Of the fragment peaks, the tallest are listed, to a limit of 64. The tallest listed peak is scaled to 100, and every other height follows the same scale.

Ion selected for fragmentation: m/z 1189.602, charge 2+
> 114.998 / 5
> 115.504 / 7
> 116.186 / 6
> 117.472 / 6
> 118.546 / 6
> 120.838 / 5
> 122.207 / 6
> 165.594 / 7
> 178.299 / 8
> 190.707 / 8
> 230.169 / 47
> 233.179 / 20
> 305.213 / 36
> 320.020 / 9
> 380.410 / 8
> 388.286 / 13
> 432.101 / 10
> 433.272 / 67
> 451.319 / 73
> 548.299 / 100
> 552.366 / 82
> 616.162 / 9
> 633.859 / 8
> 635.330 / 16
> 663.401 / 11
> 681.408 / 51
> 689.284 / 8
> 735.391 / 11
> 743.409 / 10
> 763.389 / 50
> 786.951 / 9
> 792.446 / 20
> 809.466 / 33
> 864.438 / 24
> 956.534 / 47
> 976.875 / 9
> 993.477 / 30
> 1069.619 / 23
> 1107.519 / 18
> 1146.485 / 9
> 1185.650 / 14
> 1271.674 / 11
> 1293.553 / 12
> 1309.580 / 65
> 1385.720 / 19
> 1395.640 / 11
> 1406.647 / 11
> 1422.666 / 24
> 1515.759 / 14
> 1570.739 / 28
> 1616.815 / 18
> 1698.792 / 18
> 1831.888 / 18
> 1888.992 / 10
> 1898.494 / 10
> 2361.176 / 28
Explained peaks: y1 (451.319), y2 (552.366), y3 (681.408), y4 (809.466), y5 (956.534), y6 (1069.619), y8 (1271.674), y9 (1385.720), b1 (433.272), b2 (548.299), b3 (635.330), b4 (763.389), b5 (864.438), b6 (993.477), b7 (1107.519), b9 (1309.580), b10 (1422.666), y3-H2O (663.401), y4-NH3 (792.446), a4 (735.391), cleaved tag (305.213)
Call: (+304.21)-QDSQTENSDIFQETK(+304.21)
How sure: very strong
Lower-ranked matches: none
Mods: a TMTpro tag on the N-terminus and a TMTpro tag on K15; Monoisotopic mass: 2377.1894 Da; Intensity explained: 66%; Bond coverage: 13 of 14; Source protein: Thyroid hormone receptor interactor 11 (Trip11, B2RY51); Residues: 981-995; Organism: Mus musculus; Order not shown by the fragments: S8-D9

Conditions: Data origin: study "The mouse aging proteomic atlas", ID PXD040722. The sample was obtained from Mus musculus. Recorded for this sample: strain: C57BL/6J; genotype: wild type; mixed in run: ages 6, 15, 24 and 30 months. Enzyme: trypsin. Instrument for these spectra: Orbitrap Fusion Lumos.